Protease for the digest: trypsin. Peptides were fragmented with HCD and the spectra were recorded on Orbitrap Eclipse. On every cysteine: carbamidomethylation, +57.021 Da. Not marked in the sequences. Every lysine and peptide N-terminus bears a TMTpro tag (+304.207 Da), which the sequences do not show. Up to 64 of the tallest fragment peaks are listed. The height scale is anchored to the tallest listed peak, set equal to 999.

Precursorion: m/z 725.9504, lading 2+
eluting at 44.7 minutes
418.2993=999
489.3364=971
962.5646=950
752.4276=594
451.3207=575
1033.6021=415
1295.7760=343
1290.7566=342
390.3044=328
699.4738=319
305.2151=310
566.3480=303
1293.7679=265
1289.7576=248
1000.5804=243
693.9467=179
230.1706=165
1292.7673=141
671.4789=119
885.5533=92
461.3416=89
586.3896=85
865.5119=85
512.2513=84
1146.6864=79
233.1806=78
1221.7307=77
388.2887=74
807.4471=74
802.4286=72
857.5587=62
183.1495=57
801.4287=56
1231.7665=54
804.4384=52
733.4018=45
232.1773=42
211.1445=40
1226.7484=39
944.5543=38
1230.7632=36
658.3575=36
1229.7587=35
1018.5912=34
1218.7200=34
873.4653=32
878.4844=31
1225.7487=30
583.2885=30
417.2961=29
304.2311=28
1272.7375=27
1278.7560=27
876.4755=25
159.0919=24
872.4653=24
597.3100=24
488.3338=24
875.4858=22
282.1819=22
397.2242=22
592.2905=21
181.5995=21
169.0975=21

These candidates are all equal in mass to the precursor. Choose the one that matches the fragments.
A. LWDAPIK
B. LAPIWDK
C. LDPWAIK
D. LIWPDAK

B; LAPIWDK.

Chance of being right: 0.99
What each peak is:
b1: 418.2993
b2: 489.3364
y5: 962.5646
y3: 752.4276
y1: 451.3207
y6: 1033.6021
a1: 390.3044
b4: 699.4738
whole tag: 305.2151
y2: 566.3480
b6: 1000.5804
a4: 671.4789
b5: 885.5533
a2: 461.3416
b3: 586.3896
y4: 865.5119
PIWD internal: 512.2513
a5: 857.5587
PI-CO internal: 183.1495
PI internal: 211.1445
y5-H2O: 944.5543
imm(W): 159.0919
API internal: 282.1819
PIW internal: 397.2242
AP internal: 169.0975